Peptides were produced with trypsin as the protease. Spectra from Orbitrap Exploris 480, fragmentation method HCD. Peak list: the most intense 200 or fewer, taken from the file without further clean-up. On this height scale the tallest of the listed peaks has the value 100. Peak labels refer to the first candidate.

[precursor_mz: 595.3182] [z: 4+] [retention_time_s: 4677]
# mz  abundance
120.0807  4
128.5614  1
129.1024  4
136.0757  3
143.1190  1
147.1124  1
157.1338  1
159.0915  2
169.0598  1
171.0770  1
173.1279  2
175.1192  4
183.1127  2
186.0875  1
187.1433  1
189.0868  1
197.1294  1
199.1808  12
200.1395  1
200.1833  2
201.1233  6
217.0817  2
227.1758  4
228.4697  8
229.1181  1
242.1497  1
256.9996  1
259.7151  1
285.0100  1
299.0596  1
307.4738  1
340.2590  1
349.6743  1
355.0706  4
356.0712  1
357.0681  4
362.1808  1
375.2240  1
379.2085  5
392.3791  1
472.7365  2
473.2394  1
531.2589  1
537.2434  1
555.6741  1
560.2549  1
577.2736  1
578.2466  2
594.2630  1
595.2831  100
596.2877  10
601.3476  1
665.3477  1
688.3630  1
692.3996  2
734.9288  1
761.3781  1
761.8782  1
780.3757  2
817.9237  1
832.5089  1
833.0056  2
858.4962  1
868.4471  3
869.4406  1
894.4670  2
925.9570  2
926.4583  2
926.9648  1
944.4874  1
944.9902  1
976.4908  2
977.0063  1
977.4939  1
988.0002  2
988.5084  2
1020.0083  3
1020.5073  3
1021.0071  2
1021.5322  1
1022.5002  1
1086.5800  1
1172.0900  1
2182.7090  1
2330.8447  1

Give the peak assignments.
m/z 129.10: y1-H2O
m/z 147.11: y1
m/z 159.09: immonium W
m/z 199.18: a2
m/z 200.18: a2 isotope
m/z 227.18: b2
m/z 340.26: b3
m/z 537.24: y4
m/z 601.35: y5-CH4SO
m/z 665.35: y5
m/z 688.36: y11-NH3²⁺
m/z 761.38: y12²⁺
m/z 761.88: y12²⁺ isotope
m/z 780.38: y6
m/z 817.92: y13²⁺
m/z 868.45: y14²⁺
m/z 925.96: y15²⁺
m/z 926.46: y15²⁺ isotope
m/z 926.96: y15²⁺ 2nd isotope
m/z 944.49: y16-CH4SO²⁺
m/z 944.99: y16-CH4SO²⁺ isotope
m/z 976.49: y16²⁺
m/z 988.00: y17-CH4SO²⁺
m/z 988.51: y17-CH4SO²⁺ isotope
m/z 1020.01: y17²⁺
m/z 1020.51: y17²⁺ isotope
m/z 1021.01: y17²⁺ 2nd isotope
m/z 1022.50: y8

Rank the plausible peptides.
1. LILSTDTLEELKEIDKGM[+15.9949]WK (confidence 0.99)